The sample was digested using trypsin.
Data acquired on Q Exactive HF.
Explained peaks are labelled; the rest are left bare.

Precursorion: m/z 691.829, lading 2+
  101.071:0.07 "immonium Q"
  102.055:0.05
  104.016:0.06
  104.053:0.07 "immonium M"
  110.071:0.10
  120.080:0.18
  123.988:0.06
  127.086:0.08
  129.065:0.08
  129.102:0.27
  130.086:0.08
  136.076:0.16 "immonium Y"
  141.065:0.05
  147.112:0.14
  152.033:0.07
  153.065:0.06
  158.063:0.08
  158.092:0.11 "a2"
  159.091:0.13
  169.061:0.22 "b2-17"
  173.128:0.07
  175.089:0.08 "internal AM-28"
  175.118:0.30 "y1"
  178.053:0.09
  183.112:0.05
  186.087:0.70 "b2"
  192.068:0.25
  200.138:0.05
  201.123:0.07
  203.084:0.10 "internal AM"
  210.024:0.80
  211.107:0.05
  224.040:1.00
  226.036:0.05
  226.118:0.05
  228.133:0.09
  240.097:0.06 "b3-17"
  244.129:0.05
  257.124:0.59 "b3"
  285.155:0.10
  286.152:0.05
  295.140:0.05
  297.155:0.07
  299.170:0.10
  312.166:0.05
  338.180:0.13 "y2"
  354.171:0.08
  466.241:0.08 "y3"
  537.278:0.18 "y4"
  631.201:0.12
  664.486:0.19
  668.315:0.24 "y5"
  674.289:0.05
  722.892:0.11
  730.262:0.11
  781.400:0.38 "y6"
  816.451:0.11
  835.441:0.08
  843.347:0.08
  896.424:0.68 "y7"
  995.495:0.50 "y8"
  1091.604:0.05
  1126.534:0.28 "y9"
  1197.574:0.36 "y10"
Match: GQAMVDLMAQYR
Estimated probability: 0.99
Alternatives: n/a
PTMs: none | Bond coverage: 10 of 11 | Observed mass: 1381.643 Da